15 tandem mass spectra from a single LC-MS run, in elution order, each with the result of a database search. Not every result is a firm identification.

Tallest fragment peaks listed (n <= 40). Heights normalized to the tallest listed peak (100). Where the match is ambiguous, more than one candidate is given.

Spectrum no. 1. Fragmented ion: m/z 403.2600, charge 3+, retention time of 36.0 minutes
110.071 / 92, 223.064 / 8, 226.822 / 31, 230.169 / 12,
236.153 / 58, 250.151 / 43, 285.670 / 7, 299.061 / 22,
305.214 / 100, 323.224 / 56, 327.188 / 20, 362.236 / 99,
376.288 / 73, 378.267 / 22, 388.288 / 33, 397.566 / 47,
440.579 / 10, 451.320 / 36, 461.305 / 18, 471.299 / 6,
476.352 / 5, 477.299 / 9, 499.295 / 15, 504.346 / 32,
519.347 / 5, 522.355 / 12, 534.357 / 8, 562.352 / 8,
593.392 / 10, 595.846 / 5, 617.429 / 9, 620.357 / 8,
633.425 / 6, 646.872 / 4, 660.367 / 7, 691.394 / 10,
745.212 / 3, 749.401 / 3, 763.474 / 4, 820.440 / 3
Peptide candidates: unknown

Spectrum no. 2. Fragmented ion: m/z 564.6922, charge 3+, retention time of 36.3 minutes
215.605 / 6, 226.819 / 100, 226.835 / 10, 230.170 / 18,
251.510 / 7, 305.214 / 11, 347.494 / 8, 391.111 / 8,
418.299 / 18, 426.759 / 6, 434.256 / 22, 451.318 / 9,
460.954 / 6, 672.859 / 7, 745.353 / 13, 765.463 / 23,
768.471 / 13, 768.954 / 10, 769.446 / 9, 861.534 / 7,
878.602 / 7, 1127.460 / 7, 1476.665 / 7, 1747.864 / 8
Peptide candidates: unassigned

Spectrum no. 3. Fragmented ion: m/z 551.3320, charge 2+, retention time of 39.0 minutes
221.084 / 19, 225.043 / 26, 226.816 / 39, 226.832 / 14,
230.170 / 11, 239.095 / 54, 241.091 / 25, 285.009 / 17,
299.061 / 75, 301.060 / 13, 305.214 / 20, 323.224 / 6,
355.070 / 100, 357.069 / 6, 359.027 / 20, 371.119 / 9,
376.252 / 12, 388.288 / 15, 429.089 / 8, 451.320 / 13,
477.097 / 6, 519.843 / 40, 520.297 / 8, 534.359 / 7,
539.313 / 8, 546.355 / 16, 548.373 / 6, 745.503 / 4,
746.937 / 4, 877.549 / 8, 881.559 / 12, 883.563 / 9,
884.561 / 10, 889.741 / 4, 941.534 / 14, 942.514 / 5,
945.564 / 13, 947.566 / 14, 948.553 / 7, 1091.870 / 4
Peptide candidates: no confident match

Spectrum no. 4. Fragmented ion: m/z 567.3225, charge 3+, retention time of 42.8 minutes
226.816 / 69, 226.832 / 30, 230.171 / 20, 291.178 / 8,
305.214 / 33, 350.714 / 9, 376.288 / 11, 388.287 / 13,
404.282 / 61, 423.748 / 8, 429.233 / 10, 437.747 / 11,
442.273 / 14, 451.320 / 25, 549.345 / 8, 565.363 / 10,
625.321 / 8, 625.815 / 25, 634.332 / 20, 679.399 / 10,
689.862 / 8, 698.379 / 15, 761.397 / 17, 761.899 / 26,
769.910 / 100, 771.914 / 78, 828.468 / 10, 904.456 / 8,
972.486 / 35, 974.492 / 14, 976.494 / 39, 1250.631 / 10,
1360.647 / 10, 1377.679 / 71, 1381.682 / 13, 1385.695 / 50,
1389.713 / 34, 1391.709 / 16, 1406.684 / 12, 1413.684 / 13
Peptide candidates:
  [+304.2071]-HRFEFNNK[+304.2071] | 0.90
Matched intensity: 13%; From protein: CTP synthase (pyrG, Q6MPP0); Taxon: Bdellovibrio bacteriovorus
Fragment matches:
305.214 → intact tag
451.320 → y1
442.273 → b1
437.747 → b4^2+
679.399 → y3
429.233 → b4-NH3^2+
565.363 → y2
291.178 → b2-NH3^2+
625.321 → b7^2+

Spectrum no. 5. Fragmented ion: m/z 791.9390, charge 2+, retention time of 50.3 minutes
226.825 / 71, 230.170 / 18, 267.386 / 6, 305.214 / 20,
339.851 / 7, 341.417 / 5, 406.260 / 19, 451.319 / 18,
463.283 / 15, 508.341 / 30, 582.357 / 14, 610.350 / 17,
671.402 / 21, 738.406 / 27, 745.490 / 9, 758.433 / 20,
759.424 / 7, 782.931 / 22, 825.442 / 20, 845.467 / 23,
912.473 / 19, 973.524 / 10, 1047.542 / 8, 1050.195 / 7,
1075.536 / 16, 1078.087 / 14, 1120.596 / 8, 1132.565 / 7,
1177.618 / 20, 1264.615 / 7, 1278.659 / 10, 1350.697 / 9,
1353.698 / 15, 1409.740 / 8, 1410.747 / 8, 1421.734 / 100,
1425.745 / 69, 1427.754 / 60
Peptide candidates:
  [+304.2071]-TGFQSSYGK[+304.2071] | 0.99
Matched intensity: 45%; From protein: Phosphoglycerol transferase (Bd1670, Q6MMG1); Taxon: Bdellovibrio bacteriovorus
Fragment matches:
508.341 → y2
738.406 → b4
845.467 → y5
782.931 → prec-H2O^2+
671.402 → y3
1177.618 → y8
825.442 → b5
305.214 → intact tag
758.433 → y4
912.473 → b6
406.260 → b1
451.319 → y1
610.350 → b3
1075.536 → b7
463.283 → b2
582.357 → a3
973.524 → y6
1120.596 → y7
1047.542 → a7
1132.565 → b8

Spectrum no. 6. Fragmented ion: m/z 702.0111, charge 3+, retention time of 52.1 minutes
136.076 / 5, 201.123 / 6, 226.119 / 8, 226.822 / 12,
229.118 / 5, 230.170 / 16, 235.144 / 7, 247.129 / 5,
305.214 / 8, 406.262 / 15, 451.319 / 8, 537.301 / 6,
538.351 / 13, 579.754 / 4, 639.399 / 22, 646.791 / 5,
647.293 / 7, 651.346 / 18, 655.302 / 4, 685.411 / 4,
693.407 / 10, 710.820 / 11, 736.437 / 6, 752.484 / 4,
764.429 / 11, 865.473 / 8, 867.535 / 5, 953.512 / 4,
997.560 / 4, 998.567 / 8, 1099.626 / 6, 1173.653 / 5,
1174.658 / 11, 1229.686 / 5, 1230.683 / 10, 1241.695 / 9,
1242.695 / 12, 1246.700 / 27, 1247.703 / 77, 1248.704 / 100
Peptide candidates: no reliable match
Several fragments fit a peptide of similar m/z: [+304.2071]-TMNITSK[+304.2071]/2 at m/z 701.91, with y1 451.319, b2 537.301, y2 538.351, y3 639.399, b3 651.346, y4 752.484, b4 764.429, b5 865.473, y6 997.560

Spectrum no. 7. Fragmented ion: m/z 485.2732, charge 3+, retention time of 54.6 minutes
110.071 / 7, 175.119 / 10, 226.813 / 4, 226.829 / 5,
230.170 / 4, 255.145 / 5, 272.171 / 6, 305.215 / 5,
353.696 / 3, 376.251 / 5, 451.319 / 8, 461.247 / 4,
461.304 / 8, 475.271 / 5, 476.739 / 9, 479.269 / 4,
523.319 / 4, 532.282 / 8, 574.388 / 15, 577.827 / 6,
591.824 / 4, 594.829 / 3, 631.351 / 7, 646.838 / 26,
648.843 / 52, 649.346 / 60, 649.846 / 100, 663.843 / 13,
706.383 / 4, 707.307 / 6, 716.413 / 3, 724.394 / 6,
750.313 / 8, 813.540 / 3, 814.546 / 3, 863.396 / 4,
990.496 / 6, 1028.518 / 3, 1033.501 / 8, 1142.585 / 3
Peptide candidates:
  [+304.2071]-AFNSVVAAGGTR | 0.90
Matched intensity: 13%; From protein: Uncharacterized FAD-dependent dehydrogenase (Bd1860, Q6MLZ3); Taxon: Bdellovibrio bacteriovorus
Fragment matches:
175.119 → y1
532.282 → y6
631.351 → y7
724.394 → b4
305.215 → intact tag
376.251 → b1
706.383 → b4-H2O
461.247 → y5
479.269 → prec-H2O^3+
523.319 → b2

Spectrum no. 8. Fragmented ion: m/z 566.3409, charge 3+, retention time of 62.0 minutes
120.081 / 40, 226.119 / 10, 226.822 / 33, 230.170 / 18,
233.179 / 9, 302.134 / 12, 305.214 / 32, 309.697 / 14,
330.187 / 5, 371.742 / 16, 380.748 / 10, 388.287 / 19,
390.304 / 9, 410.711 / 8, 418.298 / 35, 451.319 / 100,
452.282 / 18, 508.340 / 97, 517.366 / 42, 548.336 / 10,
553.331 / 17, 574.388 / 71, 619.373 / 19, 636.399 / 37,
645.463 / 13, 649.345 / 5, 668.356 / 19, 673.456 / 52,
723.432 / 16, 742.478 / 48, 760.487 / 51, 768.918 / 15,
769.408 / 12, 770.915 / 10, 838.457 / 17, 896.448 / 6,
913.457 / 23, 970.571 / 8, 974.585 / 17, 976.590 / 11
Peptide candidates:
  [+304.2071]-LVGVSVDSQGK[+304.2071] | 0.99
Matched intensity: 66%; From protein: Glycine dehydrogenase (decarboxylating) (gcvP, Q6MPZ6); Taxon: Bdellovibrio bacteriovorus
Fragment matches:
451.319 → y1
508.340 → y2
574.388 → b3
673.456 → b4
760.487 → b5
742.478 → b5-H2O
517.366 → b2
636.399 → y3
418.298 → b1
305.214 → intact tag
619.373 → y3-NH3
838.457 → y5
974.585 → b7
723.432 → y4
645.463 → a4
302.134 → int(SVD)
390.304 → a1

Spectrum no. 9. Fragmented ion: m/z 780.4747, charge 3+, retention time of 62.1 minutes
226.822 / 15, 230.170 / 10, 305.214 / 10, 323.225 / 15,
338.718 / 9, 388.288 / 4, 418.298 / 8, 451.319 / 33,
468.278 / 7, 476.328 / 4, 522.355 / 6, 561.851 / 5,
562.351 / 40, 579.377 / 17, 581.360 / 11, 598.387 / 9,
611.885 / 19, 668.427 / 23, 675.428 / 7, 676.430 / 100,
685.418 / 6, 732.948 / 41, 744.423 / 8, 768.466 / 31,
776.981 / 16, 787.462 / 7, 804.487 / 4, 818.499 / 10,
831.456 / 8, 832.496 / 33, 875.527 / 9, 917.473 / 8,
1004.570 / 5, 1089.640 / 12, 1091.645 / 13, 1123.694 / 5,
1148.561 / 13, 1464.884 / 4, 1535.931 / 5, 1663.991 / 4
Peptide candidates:
  [+304.2071]-LTK[+304.2071]GDVLEAQPGAK[+304.2071] | 0.90
Matched intensity: 70%
Fragment matches:
676.430 → y4
732.948 → b8^2+
562.351 → b5^2+
451.319 → y1
832.496 → b10^2+
768.466 → b9^2+
668.427 → b7^2+
611.885 → b6^2+
579.377 → y3
305.214 → intact tag
338.718 → y4^2+
875.527 → y6
418.298 → b1
787.462 → y5-NH3
522.355 → y2
1123.694 → b5
1535.931 → b9
1004.570 → y7
1663.991 → b10
804.487 → y5
476.328 → b3^2+
1464.884 → b8

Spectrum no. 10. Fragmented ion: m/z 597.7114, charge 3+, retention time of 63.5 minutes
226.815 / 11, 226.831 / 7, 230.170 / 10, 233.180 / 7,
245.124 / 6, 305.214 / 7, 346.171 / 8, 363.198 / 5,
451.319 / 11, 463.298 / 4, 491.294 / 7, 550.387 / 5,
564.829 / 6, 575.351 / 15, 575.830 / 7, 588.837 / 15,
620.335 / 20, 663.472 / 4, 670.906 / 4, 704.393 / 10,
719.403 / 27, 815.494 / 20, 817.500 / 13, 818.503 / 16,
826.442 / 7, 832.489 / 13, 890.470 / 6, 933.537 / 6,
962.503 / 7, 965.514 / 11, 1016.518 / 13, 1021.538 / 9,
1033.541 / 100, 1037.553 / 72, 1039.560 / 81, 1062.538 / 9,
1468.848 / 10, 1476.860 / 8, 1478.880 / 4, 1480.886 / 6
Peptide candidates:
  [+304.2071]-K[+304.2071]EDFLVK[+304.2071] | 0.35
  [+304.2071]-EFK[+304.2071]DIVK[+304.2071] | 0.30
  another sequence or form | 0.35
Different peptides fit this precursor.
Fragment matches (best match):
451.319 → y1
491.294 → b3^2+
305.214 → intact tag
564.829 → b4^2+
550.387 → y2
670.906 → b6^2+
663.472 → y3
Looks chimeric with: [+304.2071]-WEVITSR/2 at m/z 597.84, with y3 363.198, y5 575.351, b2 620.335, y6 704.393, b3 719.403, b4 832.489, b5 933.537

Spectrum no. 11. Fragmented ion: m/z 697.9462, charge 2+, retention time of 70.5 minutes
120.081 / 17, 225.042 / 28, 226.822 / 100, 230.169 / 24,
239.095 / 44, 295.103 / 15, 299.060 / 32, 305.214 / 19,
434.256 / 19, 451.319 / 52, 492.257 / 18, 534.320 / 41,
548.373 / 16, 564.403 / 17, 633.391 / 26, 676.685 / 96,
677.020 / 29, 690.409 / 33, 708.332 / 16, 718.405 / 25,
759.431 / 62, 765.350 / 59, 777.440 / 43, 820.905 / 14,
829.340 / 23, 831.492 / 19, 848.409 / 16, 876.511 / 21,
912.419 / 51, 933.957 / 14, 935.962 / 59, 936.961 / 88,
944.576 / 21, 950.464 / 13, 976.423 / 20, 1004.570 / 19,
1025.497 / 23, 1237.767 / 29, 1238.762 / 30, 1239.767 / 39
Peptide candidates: unidentified
Several fragments fit a peptide of similar m/z: [+304.2071]-TAGVGSVQLFGSEYAM[+15.9949]R/3 at m/z 698.36, with b3 534.320, b4 633.391, b5 690.409, b6 777.440, b7 876.511, y8 976.423, b8 1004.570

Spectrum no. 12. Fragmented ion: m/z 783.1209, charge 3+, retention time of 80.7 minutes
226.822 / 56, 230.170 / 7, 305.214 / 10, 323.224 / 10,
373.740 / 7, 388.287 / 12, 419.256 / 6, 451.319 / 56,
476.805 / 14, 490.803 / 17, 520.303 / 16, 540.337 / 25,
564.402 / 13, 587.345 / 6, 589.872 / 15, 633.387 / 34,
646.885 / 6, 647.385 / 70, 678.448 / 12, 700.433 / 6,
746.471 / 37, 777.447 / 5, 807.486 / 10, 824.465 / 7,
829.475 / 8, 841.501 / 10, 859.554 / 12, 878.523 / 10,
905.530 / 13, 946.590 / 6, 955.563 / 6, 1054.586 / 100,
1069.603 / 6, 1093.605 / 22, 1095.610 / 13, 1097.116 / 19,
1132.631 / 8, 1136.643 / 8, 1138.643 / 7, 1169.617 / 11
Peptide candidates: no reliable match
Several fragments fit a peptide of similar m/z: [+304.2071]-NTLLLSSTDK[+304.2071]QVNDIAENIK[+304.2071]/4 at m/z 782.95, with y1 451.319, b2 520.303, y2 564.402, b3 633.387, y3 678.448, b4 746.471, y4 807.486, b5 859.554, y5 878.523, b6 946.590

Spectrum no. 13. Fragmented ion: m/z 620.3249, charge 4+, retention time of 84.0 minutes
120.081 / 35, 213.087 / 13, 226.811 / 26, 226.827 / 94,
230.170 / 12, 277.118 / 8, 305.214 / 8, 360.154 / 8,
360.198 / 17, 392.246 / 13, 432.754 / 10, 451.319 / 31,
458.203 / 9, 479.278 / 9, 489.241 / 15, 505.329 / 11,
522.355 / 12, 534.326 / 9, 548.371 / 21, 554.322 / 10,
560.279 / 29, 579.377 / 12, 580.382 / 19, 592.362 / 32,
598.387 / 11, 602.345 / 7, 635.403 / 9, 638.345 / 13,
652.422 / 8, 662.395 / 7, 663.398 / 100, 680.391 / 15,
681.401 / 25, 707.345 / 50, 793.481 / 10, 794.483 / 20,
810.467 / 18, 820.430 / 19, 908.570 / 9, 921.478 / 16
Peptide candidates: no confident match

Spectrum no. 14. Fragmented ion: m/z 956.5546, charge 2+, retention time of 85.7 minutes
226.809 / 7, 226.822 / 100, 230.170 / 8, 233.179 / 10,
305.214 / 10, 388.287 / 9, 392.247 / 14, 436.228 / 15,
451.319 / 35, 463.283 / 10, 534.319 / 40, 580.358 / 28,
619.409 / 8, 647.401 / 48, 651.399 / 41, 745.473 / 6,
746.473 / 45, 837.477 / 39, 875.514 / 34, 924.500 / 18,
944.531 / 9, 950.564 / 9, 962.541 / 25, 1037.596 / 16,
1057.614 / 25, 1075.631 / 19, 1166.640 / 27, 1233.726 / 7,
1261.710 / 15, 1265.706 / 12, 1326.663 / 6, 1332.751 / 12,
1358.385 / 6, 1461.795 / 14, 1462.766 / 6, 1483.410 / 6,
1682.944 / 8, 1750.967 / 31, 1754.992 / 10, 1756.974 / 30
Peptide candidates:
  [+304.2071]-SAALVESLWAEK[+304.2071] | 0.99
Matched intensity: 65%; From protein: N-acetyltransferase domain-containing protein (Bd2465, Q6MKD4); Taxon: Bdellovibrio bacteriovorus
Fragment matches:
647.401 → b4
746.473 → b5
651.399 → y3
534.319 → b3
837.477 → y4
451.319 → y1
875.514 → b6
580.358 → y2
1166.640 → y7
962.541 → b7
1057.614 → b8-H2O
1075.631 → b8
1037.596 → y6
1261.710 → b9
392.247 → b1
1461.795 → b11
1265.706 → y8
1332.751 → b10
463.283 → b2
305.214 → intact tag
944.531 → b7-H2O
950.564 → y5
619.409 → a4

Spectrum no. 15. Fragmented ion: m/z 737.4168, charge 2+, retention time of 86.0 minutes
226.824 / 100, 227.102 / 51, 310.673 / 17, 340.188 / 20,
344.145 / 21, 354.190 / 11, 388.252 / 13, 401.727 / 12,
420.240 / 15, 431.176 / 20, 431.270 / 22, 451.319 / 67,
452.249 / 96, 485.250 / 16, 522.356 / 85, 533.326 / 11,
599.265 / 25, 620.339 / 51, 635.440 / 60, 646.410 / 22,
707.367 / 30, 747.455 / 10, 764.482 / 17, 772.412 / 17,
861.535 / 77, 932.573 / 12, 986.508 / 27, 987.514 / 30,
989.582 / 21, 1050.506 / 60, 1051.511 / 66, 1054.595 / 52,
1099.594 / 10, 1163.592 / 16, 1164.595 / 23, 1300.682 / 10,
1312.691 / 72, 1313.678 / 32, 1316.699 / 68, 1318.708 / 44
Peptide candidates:
  [+304.2071]-DLLTLEYFR | 0.90
Matched intensity: 10%; From protein: histidine kinase (ntrY, Q6MIW0); Taxon: Bdellovibrio bacteriovorus
Fragment matches:
1054.595 → y8
646.410 → b3
989.582 → b6
485.250 → y3
420.240 → b1
533.326 → b2
747.455 → b4
Looks chimeric with: [+304.2071]-M[+15.9949]PASLDDLLAPELAK[+304.2071]/3 at m/z 736.75, with y1 451.319, y2 522.356, b3 620.339, y3 635.440, b4 707.367, y4 764.482, y5 861.535, y6 932.573, b7 1050.506, b8 1163.592

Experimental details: The origin of the sample is Bdellovibrio bacteriovorus HD100. Recorded for this sample: strain: HD100 and K-12 MG1655; material: cell pellet; genotype: wild type; medium: Ca/HEPES buffer. The digesting enzyme was trypsin. Run on Orbitrap Fusion Lumos.